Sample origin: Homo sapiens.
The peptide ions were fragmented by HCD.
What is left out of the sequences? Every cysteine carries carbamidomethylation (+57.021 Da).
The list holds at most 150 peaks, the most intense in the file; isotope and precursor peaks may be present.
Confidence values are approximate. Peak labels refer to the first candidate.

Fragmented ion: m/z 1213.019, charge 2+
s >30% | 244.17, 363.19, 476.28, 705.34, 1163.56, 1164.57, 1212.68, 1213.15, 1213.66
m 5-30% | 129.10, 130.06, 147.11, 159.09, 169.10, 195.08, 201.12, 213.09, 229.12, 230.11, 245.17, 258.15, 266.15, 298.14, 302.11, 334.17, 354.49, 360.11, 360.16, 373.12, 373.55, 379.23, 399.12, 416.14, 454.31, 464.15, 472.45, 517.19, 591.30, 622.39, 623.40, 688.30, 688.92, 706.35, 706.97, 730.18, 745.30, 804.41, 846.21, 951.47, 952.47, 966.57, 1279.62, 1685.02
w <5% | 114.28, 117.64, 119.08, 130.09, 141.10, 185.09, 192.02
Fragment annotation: 147.11 y(1) +K, 363.19 y(3) +SE, 476.28 y(4) +I, 591.30 y(5) +D, 705.34 y(6) +N, 804.41 y(7) +V, 951.47 y(8) +F, 1163.56 y(10) +PD, 229.12 b(2) +VE, 745.30 b(7), 129.10 y(1)-H2O, 130.09 y(1)-NH3, 258.15 y(2)-H2O, 201.12 a(2), 185.09 DP-CO internal, 213.09 DP internal, 230.11 TQ internal, 302.11 DW internal, 360.16 PDF internal, 416.14 QGDD internal, 159.09 Imm-W, 706.35 y(6) isotope, 952.47 y(8) isotope, 1164.57 y(10) isotope
Match: VETQGDDWDTDPDFVNDISEK, confident
Matched intensity: 53%
Species: Homo sapiens
Neutral mass: 2424.023 Da
Order not fixed by the main ion series: V1-E2, T3-D7, W8-D11, P12-D13, S19-E20